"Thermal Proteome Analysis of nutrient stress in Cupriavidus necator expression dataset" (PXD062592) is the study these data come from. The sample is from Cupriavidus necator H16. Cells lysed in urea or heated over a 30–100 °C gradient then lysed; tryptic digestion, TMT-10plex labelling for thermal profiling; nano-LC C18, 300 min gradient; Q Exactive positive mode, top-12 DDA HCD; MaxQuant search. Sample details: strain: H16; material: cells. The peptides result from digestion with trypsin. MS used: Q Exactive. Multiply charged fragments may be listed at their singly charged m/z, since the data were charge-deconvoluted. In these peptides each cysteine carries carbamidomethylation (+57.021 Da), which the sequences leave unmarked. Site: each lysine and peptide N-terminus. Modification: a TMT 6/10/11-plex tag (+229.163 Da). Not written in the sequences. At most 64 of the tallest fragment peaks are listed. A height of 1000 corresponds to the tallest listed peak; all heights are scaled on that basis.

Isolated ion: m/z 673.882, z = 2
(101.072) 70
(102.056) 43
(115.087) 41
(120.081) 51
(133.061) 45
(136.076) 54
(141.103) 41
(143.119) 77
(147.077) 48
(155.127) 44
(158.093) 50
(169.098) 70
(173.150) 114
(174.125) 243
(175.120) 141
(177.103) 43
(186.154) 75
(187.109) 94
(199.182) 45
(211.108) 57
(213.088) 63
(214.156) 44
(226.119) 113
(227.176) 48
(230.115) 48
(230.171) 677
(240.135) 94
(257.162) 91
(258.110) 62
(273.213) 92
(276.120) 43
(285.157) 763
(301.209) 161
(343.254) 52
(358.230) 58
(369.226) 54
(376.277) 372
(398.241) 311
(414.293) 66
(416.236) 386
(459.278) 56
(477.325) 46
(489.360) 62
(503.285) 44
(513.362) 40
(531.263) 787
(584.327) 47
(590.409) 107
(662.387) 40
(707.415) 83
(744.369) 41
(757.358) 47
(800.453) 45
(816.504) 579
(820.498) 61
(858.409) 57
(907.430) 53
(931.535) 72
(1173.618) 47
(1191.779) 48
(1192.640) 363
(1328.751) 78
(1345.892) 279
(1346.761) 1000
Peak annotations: [(376.277, "y1 +K"), (489.360, "y2 +I"), (590.409, "y3 +T"), (816.504, "y5 +PE"), (931.535, "y6 +D"), (301.209, "b1 +A"), (416.236, "b2 +D"), (531.263, "b3 +D"), (757.358, "b5 +PE"), (858.409, "b6 +T"), (273.213, "a1"), (1346.761, "p"), (102.056, "imm(E)"), (230.171, "intact tag")]
Top candidate: ADDPETIK
Reliability: 0.99
Mods: only the fixed ones
Elemental formula: C53[13C]8H101N11[15N]2O20
Cleavages seen: 6 of 7
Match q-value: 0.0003
Protein match: Intracellular poly(3-hydroxybutyrate) depolymerase (phaZ1, Q0KCI0)
Protein positions: 96-103
Neutral mass: 1345.749 Da
Specificity: one end was not made by the enzyme